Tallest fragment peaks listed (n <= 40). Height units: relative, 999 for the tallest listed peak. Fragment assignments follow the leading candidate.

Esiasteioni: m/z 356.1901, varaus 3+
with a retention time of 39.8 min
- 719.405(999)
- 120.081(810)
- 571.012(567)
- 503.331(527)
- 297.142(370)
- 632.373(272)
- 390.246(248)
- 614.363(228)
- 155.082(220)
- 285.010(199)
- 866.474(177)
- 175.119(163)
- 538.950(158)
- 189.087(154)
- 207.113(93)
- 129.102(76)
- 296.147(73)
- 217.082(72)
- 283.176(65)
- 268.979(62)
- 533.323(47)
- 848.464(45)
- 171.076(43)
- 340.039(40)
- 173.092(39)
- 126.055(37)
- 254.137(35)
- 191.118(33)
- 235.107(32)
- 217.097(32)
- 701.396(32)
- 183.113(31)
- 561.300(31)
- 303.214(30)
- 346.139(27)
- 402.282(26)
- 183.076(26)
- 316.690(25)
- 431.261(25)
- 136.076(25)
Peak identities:
ion	m/z
y1+ +R	175.119
y2+ +K	303.214
y3+ +S	390.246
y4+ +L	503.331
y5+ +E	632.373
y5++	316.690
y6+ +S	719.405
y7+ +F	866.474
y5-H2O+	614.363
y6-H2O+	701.396
y7-H2O+	848.464
b2-H2O+	183.076
a2+	173.092
int. SE-CO	189.087
int. FS-CO	207.113
int. SE	217.082
int. FS-H2O	217.097
int. FS	235.107
immonium F	120.081
Peptide call: EAFSELSKR, probability 99%
Elemental formula: C46H75N13O16; Precursor mass error: +2.8 ppm; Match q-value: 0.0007; Source protein: Epidermal growth factor receptor kinase substrate 8 (EPS8, Q12929); Species: Homo sapiens; Order taken from the database: E1-A2

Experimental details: Sample origin: Homo sapiens. The sample: material: primary tumor tissue (colon); clinical group: colorectal adenocarcinoma; extract: HLA class I peptides (W6/32 immunoprecipitation). No enzymatic digestion preceded the measurement of these peptides. MS/MS acquired on Orbitrap Ascend.